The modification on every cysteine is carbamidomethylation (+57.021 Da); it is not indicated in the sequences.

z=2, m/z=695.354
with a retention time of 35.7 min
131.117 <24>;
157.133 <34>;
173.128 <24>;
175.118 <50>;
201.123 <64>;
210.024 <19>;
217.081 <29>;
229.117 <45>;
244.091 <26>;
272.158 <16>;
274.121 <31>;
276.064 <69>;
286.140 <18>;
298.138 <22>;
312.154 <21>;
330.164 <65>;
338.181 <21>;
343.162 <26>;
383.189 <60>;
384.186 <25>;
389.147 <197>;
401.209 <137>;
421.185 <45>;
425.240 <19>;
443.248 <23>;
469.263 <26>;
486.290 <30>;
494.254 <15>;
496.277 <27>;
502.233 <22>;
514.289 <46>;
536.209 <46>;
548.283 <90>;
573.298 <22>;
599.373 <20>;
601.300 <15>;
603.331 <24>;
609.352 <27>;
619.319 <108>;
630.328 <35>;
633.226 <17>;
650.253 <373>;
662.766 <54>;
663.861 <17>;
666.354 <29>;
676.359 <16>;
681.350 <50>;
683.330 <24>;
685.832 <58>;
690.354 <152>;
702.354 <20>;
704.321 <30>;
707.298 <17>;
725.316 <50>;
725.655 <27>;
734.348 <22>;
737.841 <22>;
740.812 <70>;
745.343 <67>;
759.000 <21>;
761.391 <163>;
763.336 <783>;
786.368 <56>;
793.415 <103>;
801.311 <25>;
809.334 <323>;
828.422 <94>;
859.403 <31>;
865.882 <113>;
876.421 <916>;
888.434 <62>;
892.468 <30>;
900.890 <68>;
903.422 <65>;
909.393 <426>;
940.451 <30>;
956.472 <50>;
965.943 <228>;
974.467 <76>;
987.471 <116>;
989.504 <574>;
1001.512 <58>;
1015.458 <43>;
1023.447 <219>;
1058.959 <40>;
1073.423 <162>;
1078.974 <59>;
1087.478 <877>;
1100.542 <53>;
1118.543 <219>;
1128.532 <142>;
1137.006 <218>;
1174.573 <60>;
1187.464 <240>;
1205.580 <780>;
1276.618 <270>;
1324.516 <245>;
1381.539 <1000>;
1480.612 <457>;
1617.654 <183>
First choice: LASELLLNDMDR (99%)
PTMs: none | Chemical formula: C58H100N16O21S | Theoretical neutral mass: 1388.6970 Da | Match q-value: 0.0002 | Source protein: Eukaryotic translation initiation factor 3 subunit E N-terminal domain-containing protein (PPAR00522_LOCUS4385, A0A7S0YBW3) | Observed mass: 1388.693 Da
Peak assignments: y1 175.118, y3 421.185, y4 536.209, y5 650.253, y6 763.336, y7 876.421, y8 989.504, y9 1118.543, y10 1205.580, y11 1276.618, b3 272.158, b5 514.289, y5-NH3 633.226, y7-NH3 859.403, y9-H2O 1100.542, b4-H2O 383.189, b5-H2O 496.277, b6-H2O 609.352, a2 157.133, a5 486.290, int. SEL-H2O 312.154, int. SEL 330.164, int. LND 343.162, int. SELL 443.248

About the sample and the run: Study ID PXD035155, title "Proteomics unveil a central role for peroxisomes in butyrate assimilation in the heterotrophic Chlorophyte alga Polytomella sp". Species of origin: Polytomella sp. SAG 198.80. Sample conditions: strain: SAG 198.80; material: cells; medium: HBP medium with butyrate (1 gC/L); time: exponential growth phase. Proteolysis was carried out with trypsin. Data were collected on Q Exactive HF.